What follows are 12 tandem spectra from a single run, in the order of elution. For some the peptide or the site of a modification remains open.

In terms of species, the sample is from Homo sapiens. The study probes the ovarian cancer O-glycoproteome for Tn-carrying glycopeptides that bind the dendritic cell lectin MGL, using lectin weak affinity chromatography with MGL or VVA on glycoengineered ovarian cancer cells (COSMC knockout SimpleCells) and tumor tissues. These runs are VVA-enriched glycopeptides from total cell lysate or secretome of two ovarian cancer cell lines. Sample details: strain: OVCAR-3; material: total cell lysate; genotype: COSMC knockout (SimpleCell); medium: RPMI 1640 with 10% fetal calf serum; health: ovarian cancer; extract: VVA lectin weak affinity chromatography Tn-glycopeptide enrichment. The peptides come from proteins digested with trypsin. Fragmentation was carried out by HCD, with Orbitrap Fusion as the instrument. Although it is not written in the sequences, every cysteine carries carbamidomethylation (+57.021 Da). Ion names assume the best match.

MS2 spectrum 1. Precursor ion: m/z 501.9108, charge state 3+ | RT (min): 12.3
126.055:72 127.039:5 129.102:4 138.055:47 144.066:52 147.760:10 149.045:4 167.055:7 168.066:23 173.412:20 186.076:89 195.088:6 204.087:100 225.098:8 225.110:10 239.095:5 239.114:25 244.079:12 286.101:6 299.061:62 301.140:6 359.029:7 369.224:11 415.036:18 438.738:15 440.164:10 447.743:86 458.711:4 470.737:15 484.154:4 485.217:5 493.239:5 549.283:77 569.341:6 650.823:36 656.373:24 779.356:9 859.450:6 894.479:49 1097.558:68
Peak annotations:
138.06  ox HexNAc fragment
144.07  ox HexNAc fragment
168.07  ox HexNAc-2H2O
186.08  ox HexNAc-H2O
204.09  ox HexNAc
225.10  HS internal
239.11  b_2
369.22  y_3
447.74  Y0++
549.28  Y1++
569.34  y_5
656.37  y_6
894.48  Y0
1097.56  Y1
Putative IDs:
  THSTVPPR with O-linked sugar of composition HexNAc3 (+609.238 Da) (unlocalised)	probable

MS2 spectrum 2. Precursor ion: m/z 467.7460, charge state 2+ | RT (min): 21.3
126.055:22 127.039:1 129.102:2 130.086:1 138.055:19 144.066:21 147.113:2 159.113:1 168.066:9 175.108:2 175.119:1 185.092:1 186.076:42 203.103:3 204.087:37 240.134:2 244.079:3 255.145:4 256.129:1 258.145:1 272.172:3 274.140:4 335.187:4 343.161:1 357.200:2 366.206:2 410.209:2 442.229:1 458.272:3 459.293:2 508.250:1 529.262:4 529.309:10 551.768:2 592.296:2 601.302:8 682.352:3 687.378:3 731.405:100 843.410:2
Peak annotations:
138.06  ox HexNAc fragment
144.07  ox HexNAc fragment
168.07  ox HexNAc-2H2O
175.11  a_2
175.12  y_1
185.09  b_2-H2O
186.08  ox HexNAc-H2O
203.10  b_2
204.09  ox HexNAc
240.13  ASV-H2O internal
255.15  y_2-NH3
256.13  b_3-H2O
258.15  ASV internal
272.17  y_2
274.14  b_3
343.16  b_4-H2O
366.21  Y0++
442.23  b_5-H2O
458.27  y_4
529.31  y_5
731.41  Y0
Putative IDs:
  TTASVPR and O-linked sugar of composition HexNAc1 (+203.079 Da), position not fixed by the fragments	probable

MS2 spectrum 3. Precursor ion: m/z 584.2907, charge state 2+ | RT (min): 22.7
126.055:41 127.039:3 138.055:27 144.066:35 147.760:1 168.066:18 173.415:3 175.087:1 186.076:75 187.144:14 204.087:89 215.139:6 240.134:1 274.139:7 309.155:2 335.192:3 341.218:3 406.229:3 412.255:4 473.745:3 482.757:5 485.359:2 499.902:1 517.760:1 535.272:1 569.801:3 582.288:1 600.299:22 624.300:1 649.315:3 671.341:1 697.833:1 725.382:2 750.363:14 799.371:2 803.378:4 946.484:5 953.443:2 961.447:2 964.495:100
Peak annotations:
138.06  ox HexNAc fragment
144.07  ox HexNAc fragment
168.07  ox HexNAc-2H2O
186.08  ox HexNAc-H2O
187.14  a_2
204.09  ox HexNAc
215.14  b_2
335.19  y_3
406.23  y_4
535.27  y_5
649.32  y_6
750.36  y_7
964.50  Y0
Putative IDs:
  TLTNEASTK + O-linked sugar of composition HexNAc1 (+203.079 Da) (site open)	probable

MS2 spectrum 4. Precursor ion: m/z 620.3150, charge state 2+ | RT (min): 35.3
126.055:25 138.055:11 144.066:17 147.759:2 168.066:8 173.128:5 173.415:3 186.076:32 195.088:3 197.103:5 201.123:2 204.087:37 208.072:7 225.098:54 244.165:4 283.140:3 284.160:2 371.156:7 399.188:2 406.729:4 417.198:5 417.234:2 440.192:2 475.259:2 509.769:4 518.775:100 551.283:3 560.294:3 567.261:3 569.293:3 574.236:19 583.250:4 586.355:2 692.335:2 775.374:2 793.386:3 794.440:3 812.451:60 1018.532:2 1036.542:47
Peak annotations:
138.06  ox HexNAc fragment
144.07  ox HexNAc fragment
168.07  ox HexNAc-2H2O
186.08  ox HexNAc-H2O
197.10  a_2
204.09  ox HexNAc
225.10  b_2
244.17  y_2
406.73  y_7++
475.26  y_8++
518.78  Y0++
569.29  PELQT internal
586.36  y_5
692.34  b_6
775.37  b_7-H2O
793.39  b_7
794.44  y_7-H2O
812.45  y_7
1036.54  Y0
Putative IDs:
  SHPELQTPK plus O-linked sugar of composition HexNAc1 (+203.079 Da), site not determined	probable

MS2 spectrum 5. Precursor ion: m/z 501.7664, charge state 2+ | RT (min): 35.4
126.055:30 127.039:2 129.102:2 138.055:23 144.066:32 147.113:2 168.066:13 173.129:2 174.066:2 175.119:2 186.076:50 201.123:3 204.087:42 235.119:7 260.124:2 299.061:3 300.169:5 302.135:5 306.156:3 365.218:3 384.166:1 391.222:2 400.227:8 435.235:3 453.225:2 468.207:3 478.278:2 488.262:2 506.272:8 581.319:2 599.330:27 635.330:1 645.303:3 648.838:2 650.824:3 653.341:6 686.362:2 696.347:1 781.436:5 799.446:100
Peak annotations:
129.10  y_1-H2O
138.06  ox HexNAc fragment
144.07  ox HexNAc fragment
147.11  y_1
168.07  ox HexNAc-2H2O
173.13  a_2
186.08  ox HexNAc-H2O
201.12  b_2
204.09  ox HexNAc
235.12  PH internal
300.17  y_5++
306.16  PHA internal
365.22  y_3
400.23  Y0++
435.24  b_4
453.23  PHAF internal
478.28  a_5
488.26  b_5-H2O
506.27  b_5
599.33  y_5
635.33  b_6-H2O
653.34  b_6
686.36  y_6
799.45  Y0
Putative IDs:
  LS[Glycan:O-HexNAc1]PHAFK	probable
PTMs: O-linked sugar of composition HexNAc1 on S2
Bonds covered: 5 of 6
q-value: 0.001

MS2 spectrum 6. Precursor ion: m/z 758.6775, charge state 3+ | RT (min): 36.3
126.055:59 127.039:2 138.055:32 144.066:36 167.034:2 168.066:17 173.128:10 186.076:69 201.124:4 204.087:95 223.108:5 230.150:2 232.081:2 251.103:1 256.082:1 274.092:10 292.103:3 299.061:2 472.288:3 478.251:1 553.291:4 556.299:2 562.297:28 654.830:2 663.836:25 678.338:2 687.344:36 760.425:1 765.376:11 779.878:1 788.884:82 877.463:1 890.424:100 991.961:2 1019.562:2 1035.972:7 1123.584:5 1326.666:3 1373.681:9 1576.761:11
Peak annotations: none
Putative IDs: none found

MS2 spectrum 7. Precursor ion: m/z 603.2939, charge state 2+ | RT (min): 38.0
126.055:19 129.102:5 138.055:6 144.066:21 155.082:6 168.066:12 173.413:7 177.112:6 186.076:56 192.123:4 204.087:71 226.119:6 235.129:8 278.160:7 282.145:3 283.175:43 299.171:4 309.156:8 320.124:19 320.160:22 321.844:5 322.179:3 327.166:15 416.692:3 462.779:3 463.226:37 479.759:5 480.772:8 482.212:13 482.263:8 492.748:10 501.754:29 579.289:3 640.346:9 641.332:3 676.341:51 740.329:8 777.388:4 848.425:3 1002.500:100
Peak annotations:
138.06  ox HexNAc fragment
144.07  ox HexNAc fragment
155.08  b_2
168.07  ox HexNAc-2H2O
186.08  ox HexNAc-H2O
204.09  ox HexNAc
226.12  b_3
299.17  a_4
309.16  b_4-H2O
327.17  b_4
463.23  b_6-H2O
501.75  Y0++
579.29  y_5
676.34  y_6
777.39  y_7
848.43  y_8
1002.50  Y0
Putative IDs:
  GPATPGPSYR with O-linked sugar of composition HexNAc1 (+203.079 Da); the site is not settled	probable

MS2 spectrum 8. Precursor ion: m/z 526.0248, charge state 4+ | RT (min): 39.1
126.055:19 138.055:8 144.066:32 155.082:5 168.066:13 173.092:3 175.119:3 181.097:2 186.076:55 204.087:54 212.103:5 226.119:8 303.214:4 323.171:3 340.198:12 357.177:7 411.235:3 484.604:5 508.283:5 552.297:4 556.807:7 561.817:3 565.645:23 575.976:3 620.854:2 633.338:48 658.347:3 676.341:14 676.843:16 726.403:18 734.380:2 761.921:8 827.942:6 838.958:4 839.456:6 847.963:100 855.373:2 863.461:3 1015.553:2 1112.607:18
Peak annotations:
138.06  ox HexNAc fragment
144.07  ox HexNAc fragment
155.08  b_2-H2O
168.07  ox HexNAc-2H2O
173.09  b_2
175.12  y_1
186.08  ox HexNAc-H2O
204.09  ox HexNAc
212.10  PN internal
226.12  b_3-H2O
303.21  y_2
323.17  b_4-H2O
340.20  PNK internal
411.24  APNK internal
484.60  y_13+++
508.28  y_9++
556.81  y_10++
565.65  Y0+++
620.85  y_11++
633.34  Y1+++
726.40  y_13++
734.38  y_6
761.92  y_14++
847.96  Y0++
1015.55  y_9
1112.61  y_10
Putative IDs:
  ATAPNKPPALSNTEKR + O-linked sugar of composition HexNAc2 (+406.159 Da) (site open)	probable

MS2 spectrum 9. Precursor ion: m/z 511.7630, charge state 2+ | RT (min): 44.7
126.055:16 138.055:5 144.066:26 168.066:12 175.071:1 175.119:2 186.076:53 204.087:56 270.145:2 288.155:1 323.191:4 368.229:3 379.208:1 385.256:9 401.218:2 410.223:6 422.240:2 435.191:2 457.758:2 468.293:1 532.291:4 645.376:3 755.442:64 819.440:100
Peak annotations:
138.06  ox HexNAc fragment
144.07  ox HexNAc fragment
168.07  ox HexNAc-2H2O
175.07  b_2
175.12  y_1
186.08  ox HexNAc-H2O
204.09  ox HexNAc
270.15  b_3-H2O
288.16  b_3
323.19  y_5++
368.23  y_3-NH3
385.26  y_3
410.22  Y0++
435.19  b_4
468.29  y_4-CH4SO
532.29  y_4
645.38  y_5
819.44  Y0
Putative IDs:
  SSLM[Oxidation]PLR with O-linked sugar of composition HexNAc1 (+203.079 Da) (unlocalised)	probable

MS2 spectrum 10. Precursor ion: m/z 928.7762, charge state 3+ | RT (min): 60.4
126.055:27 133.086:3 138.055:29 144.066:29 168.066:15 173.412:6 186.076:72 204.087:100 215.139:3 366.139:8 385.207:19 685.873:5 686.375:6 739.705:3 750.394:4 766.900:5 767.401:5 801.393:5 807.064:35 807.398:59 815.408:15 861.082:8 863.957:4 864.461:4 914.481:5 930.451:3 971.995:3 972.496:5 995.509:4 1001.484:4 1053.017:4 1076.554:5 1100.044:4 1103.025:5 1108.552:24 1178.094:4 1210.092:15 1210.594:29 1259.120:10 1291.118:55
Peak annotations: none
Putative IDs: no reliable match

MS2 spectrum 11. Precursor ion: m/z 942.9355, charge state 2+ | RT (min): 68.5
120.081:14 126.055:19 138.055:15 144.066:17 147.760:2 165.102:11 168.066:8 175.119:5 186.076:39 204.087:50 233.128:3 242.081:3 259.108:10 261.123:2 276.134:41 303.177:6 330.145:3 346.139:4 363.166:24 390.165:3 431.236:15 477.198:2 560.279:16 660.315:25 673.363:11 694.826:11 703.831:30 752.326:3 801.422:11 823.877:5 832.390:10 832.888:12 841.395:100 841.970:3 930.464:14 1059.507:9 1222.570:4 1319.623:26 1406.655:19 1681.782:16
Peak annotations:
120.08  imm. F
138.06  ox HexNAc fragment
144.07  ox HexNAc fragment
168.07  ox HexNAc-2H2O
175.12  y_1
186.08  ox HexNAc-H2O
204.09  ox HexNAc
233.13  PY-CO internal
259.11  b_2-NH3
261.12  PY internal
276.13  b_2
303.18  y_2
346.14  b_3-NH3
363.17  b_3
390.17  PYE internal
431.24  y_3
477.20  SPYE internal
560.28  y_4
660.32  y_10++
673.36  y_5
694.83  y_11-H2O++
703.83  y_11++
752.33  b_6
801.42  y_6
841.40  Y0++
930.46  y_7
1059.51  y_8
1222.57  y_9
1319.62  y_10
1406.66  y_11
1681.78  Y0
Putative IDs:
  FQS[Glycan:O-HexNAc1]PYEEQLEQQR	probable
PTMs: O-linked sugar of composition HexNAc1 on S3
Bonds covered: 11 of 12
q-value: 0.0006

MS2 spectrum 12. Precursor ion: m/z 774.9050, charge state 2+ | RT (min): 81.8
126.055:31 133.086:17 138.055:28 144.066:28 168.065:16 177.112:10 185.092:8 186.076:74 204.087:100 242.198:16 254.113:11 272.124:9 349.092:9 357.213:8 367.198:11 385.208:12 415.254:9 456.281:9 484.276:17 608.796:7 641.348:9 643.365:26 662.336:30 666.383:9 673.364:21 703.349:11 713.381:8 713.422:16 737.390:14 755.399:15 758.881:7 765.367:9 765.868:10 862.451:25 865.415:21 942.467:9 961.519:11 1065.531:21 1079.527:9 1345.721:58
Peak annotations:
138.06  ox HexNAc fragment
144.07  ox HexNAc fragment
168.07  ox HexNAc-2H2O
185.09  b_2
186.08  ox HexNAc-H2O
204.09  ox HexNAc
254.11  b_3-H2O
272.12  b_3
357.21  a_4
367.20  b_4-H2O
385.21  b_4
456.28  a_5
484.28  b_5
662.34  y_6
666.38  b_7-H2O
673.36  Y0++
862.45  y_8
961.52  y_9
1345.72  Y0
Putative IDs:
  SPSLVSLPTESTK and O-linked sugar of composition HexNAc1 (+203.079 Da), position not fixed by the fragments	probable